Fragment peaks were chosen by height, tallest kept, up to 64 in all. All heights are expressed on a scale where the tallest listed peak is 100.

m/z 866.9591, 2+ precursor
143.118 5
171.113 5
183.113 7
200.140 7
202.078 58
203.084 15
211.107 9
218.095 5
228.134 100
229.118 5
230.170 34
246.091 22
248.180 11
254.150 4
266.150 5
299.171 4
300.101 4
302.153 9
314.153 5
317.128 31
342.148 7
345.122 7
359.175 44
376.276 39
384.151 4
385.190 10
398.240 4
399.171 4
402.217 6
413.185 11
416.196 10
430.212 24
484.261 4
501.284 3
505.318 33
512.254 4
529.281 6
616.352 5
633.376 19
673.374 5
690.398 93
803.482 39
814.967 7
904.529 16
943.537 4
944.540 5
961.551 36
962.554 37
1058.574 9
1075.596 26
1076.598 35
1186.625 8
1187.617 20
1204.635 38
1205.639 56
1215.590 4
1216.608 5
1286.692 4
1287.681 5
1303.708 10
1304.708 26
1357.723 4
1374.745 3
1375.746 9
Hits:
1. LNMAVENGTLGQEK[+229.1629] [almost certain, 99%]
Formula: C70[13C]4H126N19[15N]O25S; Calculated monoisotopic mass: 1731.9028 Da; Share of listed intensity explained: 79%; Backbone bonds with an ion: 12 of 13; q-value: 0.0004; From protein: 2,3-bisphosphoglycerate-independent phosphoglycerate mutase (gpmI, A0AAD0YTF1); Order not shown by the fragments: L1-N2
Annotation:
m/z 376.28: y(1)
m/z 505.32: y(2)
m/z 633.38: y(3)
m/z 690.40: y(4)
m/z 803.48: y(5)
m/z 904.53: y(6)
m/z 961.55: y(7)
m/z 1075.60: y(8)
m/z 1204.64: y(9)
m/z 1303.71: y(10)
m/z 1374.75: y(11)
m/z 228.13: b(2)
m/z 359.18: b(3)
m/z 430.21: b(4)
m/z 529.28: b(5)
m/z 616.35: y(3)-17
m/z 673.37: y(4)-17
m/z 943.54: y(7)-18
m/z 1058.57: y(8)-17
m/z 1186.63: y(9)-18
m/z 1187.62: y(9)-17
m/z 1357.72: y(11)-17
m/z 211.11: b(2)-17
m/z 342.15: b(3)-17
m/z 413.19: b(4)-17
m/z 512.25: b(5)-17
m/z 200.14: a(2)
m/z 402.22: a(4)
m/z 501.28: a(5)
m/z 143.12: internal AV-28
m/z 171.11: internal AV
m/z 203.08: internal MA
m/z 218.10: internal NM-28
m/z 229.12: internal VE
m/z 246.09: internal NM
m/z 299.17: internal LGQ
m/z 302.15: internal MAV
m/z 317.13: internal NMA
m/z 416.20: internal NMAV
m/z 230.17: intact tag
m/z 962.55: y(7) 13C
m/z 1205.64: y(9) 13C

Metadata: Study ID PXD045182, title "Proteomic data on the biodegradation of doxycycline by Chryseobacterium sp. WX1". Biological source: Chryseobacterium sp. P567. Conditions of this sample: strain: WX1; material: cells; time: 24 h; medium: doxycycline degradation medium. Enzyme: trypsin. Fragmentation: HCD; instrument: Orbitrap Exploris 480.